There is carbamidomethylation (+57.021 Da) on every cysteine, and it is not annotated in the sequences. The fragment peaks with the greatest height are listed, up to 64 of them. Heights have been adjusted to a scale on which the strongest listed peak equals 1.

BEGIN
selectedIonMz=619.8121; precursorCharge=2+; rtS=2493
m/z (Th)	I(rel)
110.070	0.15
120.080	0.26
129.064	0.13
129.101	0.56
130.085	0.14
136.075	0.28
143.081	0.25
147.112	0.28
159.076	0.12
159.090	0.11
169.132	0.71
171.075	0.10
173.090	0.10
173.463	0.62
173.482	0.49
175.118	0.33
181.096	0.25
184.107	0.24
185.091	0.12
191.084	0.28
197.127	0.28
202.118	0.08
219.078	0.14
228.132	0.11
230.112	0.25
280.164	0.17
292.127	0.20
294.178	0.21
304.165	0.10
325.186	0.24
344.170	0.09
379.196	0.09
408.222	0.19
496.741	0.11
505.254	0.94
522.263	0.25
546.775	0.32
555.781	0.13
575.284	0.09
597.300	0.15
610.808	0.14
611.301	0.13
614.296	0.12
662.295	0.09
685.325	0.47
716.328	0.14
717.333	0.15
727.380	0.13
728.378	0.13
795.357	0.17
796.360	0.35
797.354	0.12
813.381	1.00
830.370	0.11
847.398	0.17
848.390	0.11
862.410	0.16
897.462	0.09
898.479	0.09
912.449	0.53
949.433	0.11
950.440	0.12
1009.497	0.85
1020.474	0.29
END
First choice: AGTPVQYNNFK
Match confidence: 0.99
Mods: none; Chemical formula: C56H83N15O17; Calculated mass: 1237.6091 Da; Matched intensity: 61%; Cleavages seen: 9 of 10; Taxon: Labeo rohita; Stretches of unproven order: A1-G2
Ions assigned: 147.112 y1, 294.178 y2, 408.222 y3, 522.263 y4, 685.325 y5, 813.381 y6, 912.449 y7, 1009.497 y8, 505.254 y8++, 555.781 y9++, 129.064 b2, 230.112 b3, 129.101 y1-H2O, 130.085 y1-NH3, 796.360 y6-NH3, 496.741 y8-NH3++, 546.775 y9-H2O++, 575.284 y10-H2O++, 202.118 a3, 610.808 precursor-H2O++, 159.076 int(GT), 169.132 int(PV-CO), 197.127 int(PV), 228.132 int(VQ), 292.127 int(QY), 325.186 int(PVQ), 716.328 int(PVQYNN), 120.080 F immonium, 136.075 Y immonium

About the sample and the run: The origin of the sample is Labeo rohita. Recorded for this sample: material: intestine tissue; treatment: vehicle (PBS injection); time: 48 hours post infection. For digestion, trypsin was used. Fragmentation was carried out by HCD, with Orbitrap Fusion as the instrument.